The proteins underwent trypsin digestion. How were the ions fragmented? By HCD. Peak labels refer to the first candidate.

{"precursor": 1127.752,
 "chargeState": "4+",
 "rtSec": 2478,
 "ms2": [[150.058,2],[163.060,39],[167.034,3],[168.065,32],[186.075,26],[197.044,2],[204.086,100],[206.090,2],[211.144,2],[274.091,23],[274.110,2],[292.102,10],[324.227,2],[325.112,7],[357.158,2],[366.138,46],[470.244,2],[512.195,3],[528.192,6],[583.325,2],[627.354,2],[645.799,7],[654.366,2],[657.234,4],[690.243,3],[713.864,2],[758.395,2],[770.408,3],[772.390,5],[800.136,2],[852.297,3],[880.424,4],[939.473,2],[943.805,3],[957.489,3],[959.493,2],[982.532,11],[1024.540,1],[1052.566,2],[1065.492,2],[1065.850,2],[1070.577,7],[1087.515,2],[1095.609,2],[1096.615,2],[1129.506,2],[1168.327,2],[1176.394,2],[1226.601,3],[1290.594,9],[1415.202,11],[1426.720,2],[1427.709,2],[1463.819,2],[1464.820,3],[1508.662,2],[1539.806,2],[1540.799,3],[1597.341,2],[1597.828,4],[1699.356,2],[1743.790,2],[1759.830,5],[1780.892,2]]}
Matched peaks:
| m/z | ion |
|---|---|
| 1087.515 | y(10) |
| 627.354 | b(6) |
| 758.395 | b(7) |
| 957.489 | b(9) |
| 1070.577 | b(10) |
| 1426.720 | b(14) |
| 1539.806 | b(15) |
| 939.473 | b(9)-H2O |
| 1052.566 | b(10)-H2O |
| 168.065 | ox HexNAc-2H2O |
| 186.075 | ox HexNAc-H2O |
| 204.086 | ox HexNAc |
| 274.091 | ox NeuAc-H2O |
| 292.102 | ox NeuAc |
| 366.138 | ox HexHexNAc |
| 512.195 | ox HexHexNAcFuc |
| 528.192 | ox Hex2HexNAc |
| 657.234 | ox HexHexNAcNeuAc |
| 880.424 | Y5^4+ |
| 943.805 | Y1^3+ |
| 1415.202 | Y1^2+ |
| 1759.830 | Y5^2+ |
| 211.144 | int PL |
| 324.227 | int PLL |
| 357.158 | int PMGA |
| 470.244 | int PMGAL |
| 583.325 | int PLLMQ |
| 654.366 | int PLLMQA |
| 1540.799 | b(15) 13C |
First choice: MATPLLMQALPMGALPQGPM[Oxidation]QNATK, glycosylated (about 1882 Da of glycan, composition uncertain)
Assignment confidence: 0.90
Observed mass: 4506.979 Da